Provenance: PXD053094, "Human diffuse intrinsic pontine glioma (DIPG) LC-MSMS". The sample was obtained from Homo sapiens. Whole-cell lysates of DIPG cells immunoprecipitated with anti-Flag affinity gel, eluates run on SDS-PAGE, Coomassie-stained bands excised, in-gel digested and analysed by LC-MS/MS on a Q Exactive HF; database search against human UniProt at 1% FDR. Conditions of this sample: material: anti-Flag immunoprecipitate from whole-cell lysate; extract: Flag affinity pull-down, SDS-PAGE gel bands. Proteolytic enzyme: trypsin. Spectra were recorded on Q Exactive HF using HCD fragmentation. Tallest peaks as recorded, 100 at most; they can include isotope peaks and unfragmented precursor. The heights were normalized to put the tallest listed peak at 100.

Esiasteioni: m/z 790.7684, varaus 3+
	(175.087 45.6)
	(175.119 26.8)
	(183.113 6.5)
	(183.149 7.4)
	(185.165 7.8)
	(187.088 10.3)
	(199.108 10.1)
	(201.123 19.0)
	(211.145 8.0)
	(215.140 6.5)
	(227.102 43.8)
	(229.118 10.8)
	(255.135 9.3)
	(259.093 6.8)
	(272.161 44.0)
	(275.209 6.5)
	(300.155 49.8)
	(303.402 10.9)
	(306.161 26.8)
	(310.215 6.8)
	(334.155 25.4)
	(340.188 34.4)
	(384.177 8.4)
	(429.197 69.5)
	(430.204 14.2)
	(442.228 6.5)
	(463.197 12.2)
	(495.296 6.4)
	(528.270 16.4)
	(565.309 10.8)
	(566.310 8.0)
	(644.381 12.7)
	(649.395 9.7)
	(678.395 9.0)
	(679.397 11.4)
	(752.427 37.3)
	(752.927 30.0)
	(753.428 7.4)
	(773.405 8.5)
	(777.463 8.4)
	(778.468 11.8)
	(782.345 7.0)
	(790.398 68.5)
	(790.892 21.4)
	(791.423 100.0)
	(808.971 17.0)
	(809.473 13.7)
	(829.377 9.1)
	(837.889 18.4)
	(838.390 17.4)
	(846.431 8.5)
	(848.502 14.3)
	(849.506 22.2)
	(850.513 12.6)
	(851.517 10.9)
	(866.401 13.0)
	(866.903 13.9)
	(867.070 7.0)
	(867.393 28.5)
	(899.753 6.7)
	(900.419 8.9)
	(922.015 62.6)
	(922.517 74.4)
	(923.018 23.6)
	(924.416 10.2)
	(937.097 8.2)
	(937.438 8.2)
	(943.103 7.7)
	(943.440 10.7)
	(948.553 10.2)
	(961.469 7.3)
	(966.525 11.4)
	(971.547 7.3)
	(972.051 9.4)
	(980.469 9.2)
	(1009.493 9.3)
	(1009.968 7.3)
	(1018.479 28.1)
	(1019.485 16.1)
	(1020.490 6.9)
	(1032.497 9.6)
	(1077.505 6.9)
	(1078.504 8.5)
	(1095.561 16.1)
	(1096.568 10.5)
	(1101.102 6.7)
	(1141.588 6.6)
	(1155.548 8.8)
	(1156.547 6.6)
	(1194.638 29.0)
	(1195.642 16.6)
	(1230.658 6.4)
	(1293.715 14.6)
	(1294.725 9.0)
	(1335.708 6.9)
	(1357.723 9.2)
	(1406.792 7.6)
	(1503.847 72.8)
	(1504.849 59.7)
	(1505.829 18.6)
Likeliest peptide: (cam)-IEEVPELPLVVEDKVEGYKK (medium)
Observed mass: 2369.283 Da
Explained peaks: 922.52 y16^2+ iso1, 1503.85 y13, 429.20 b3, 922.02 y16^2+, 1504.85 y13 iso1, 300.16 b2, 272.16 a2, 752.43 y13^2+, 340.19 internal PEL, 752.93 y13^2+ iso1, 1194.64 y10, 923.02 y16^2+ iso2, 808.97 y14^2+, 1195.64 y10 iso1, 528.27 b4, 1095.56 y9, 1293.72 y11, 430.20 b3 iso1, 809.47 y14^2+ iso1, 966.53 y8, 1096.57 y9 iso1, 649.40 internal PELPLV, 972.05 y17^2+ iso1, 1294.73 y11 iso1, 1406.79 y12, 753.43 y13^2+ iso2, 971.55 y17^2+, 310.22 internal PLV, 275.21 y2, 495.30 y4